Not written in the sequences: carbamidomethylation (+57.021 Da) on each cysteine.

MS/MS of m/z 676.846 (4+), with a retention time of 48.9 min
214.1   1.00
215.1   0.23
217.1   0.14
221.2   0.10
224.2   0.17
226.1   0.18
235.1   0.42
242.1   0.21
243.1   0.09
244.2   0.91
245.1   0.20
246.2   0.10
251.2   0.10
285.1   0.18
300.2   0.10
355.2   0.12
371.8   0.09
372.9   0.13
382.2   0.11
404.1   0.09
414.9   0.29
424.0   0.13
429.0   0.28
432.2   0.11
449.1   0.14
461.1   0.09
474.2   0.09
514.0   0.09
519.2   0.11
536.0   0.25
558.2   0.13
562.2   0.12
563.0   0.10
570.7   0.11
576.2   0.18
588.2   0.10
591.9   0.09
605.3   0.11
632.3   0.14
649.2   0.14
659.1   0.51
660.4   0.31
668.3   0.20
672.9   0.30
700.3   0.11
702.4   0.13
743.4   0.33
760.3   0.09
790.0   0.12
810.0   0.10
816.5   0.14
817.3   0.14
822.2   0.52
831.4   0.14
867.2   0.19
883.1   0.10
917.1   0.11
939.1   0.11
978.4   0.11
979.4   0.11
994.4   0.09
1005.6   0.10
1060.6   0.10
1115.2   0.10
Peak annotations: 244.2: y2 | 474.2: y4 | 700.3: y6 | 831.4: y7 | 978.4: y8 | 659.1: y11(2+) | 702.4: y12(2+) | 867.2: y15(2+) | 1115.2: y19(2+) | 822.2: y21(3+) | 242.1: b2 | 226.1: y2-18 | 355.2: y3-18 | 224.2: b2-18 | 743.4: b6-17 | 214.1: a2 | 760.3: b6 or y13(2+)
Potential peptides:
- QIPHFHLVDVDSSNHFMILTEPK - almost certain
Mods: none | Elemental formula: C123H186N32O35S | Calculated mass: 2703.3479 Da | Share of listed intensity explained: 42% | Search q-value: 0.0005 | Taxon: Bacillus subtilis | Residues whose order the peaks leave open: Q1-I2, P3-H4, F5-V8, D9-D11, S13-H15, T20-E21, P22-K23

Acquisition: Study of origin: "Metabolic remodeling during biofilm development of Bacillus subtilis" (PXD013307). Material from Bacillus subtilis subsp. subtilis NCIB 3610 = ATCC 6051 = DSM 10 was analysed. Conditions of this sample: strain: NCIB 3610; material: pellicle biofilm cells; time: 32 h. Protein cleavage by trypsin. Ions fragmented via HCD. Fragment masses are of low resolution, good to about 0.5 m/z.